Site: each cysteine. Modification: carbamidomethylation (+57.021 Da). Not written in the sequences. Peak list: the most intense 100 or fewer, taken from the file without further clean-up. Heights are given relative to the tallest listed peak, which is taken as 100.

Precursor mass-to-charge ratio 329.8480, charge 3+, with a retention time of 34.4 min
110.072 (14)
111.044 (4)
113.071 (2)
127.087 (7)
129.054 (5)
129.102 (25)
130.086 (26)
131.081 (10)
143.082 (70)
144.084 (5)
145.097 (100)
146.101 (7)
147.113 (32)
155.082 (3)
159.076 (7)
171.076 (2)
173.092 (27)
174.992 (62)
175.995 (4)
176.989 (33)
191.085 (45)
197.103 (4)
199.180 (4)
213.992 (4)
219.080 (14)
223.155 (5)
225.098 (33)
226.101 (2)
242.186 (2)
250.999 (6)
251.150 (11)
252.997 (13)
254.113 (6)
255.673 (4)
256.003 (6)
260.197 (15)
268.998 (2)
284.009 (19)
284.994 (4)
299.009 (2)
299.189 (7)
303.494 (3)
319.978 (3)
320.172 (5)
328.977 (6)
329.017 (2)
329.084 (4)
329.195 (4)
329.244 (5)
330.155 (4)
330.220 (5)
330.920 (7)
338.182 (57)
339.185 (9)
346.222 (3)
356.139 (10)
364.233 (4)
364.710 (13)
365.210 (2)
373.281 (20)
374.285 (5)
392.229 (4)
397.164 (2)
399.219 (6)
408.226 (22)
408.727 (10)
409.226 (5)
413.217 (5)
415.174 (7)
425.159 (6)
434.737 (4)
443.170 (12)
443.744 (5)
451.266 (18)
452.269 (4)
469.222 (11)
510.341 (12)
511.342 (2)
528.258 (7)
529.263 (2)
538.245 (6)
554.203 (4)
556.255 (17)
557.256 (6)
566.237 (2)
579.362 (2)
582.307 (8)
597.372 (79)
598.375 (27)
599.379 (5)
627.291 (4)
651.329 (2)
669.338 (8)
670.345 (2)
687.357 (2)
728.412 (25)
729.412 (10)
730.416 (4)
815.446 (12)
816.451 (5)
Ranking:
1. TASMSHLLK (0.99)
PTMs: none
Theoretical neutral mass: 986.5219 Da
Mass error: +0.3 ppm
Share of listed intensity explained: 56%
Neutral mass: 986.522 Da
Marked peaks: y1 = 147.113, y2 = 260.197, y3 = 373.281, y4 = 510.341, y4++ = 255.673, y5 = 597.372, y5++ = 299.189, y6 = 728.412, y6++ = 364.710, y7 = 815.446, y7++ = 408.226, y8++ = 443.744, b2 = 173.092, y1-H2O = 129.102, y1-NH3 = 130.086, y2-H2O = 242.186, y5-H2O = 579.362, y7-H2O++ = 399.219, y8-H2O++ = 434.737, b2-H2O = 155.082, a2 = 145.097, internal SHL-H2O = 320.172, internal SHL = 338.182, internal MSH = 356.139, internal HLL = 364.233, internal SMSH = 443.170, internal SHLL = 451.266, internal MSHL = 469.222, Imm-H = 110.072, a2 isotope = 146.101, internal SHL isotope = 339.185, y6++ isotope = 365.210, y3 isotope = 374.285, y7++ isotope = 408.727, y7++ 2nd isotope = 409.226, internal SHLL isotope = 452.269, y4 isotope = 511.342, y5 isotope = 598.375, y5 2nd isotope = 599.379, y6 isotope = 729.412, y6 2nd isotope = 730.416, y7 isotope = 816.451

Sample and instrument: Organism of origin: Homo sapiens. Precursor fragmentation: HCD.